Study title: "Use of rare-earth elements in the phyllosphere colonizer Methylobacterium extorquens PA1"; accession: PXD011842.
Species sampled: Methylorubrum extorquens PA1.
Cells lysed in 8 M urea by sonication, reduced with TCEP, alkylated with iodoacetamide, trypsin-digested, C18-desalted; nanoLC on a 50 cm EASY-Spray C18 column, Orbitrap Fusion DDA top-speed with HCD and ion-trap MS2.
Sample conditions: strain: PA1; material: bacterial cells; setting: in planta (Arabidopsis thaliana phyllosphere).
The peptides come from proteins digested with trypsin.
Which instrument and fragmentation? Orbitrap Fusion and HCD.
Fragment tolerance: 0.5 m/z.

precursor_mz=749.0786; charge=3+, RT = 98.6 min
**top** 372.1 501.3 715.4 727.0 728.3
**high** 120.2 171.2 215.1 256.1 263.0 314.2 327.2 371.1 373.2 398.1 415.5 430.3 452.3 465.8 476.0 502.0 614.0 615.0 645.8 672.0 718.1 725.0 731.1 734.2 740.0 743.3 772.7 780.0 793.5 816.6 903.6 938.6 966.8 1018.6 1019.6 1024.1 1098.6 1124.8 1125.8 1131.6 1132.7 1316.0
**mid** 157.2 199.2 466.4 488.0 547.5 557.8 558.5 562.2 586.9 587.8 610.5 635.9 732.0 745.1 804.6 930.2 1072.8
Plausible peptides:
1. TPDGPLVIHALLDSDSLAAALR - 0.99
Modifications: none
Calculated mass: 2244.2114 Da
Matched intensity: 48%
Bonds covered: 12 of 21
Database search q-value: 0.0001
Neutral mass: 2244.214 Da
Residues whose order the peaks leave open: P5-I8, A10-L11, D15-L17, A19-R22
Fragment matches:
y5 501.3
b14²⁺ 715.4
y14²⁺ 727.0
y20²⁺ 1024.1
y19²⁺ 966.8
prec-H2O³⁺ 743.3
y10 1018.6
b9²⁺ 465.8
y11 1131.6
y13 1316.0
b13²⁺ 672.0
a2 171.2
y4 430.3
y8 or b16²⁺ 816.6
b4 371.1
b3 314.2
y10 13C 1019.6
b8 793.5
y9 903.6
y14-H2O²⁺ 718.1
y11 13C 1132.7
y9²⁺ 452.3
y1-H2O 157.2
y21²⁺ 1072.8
b2 199.2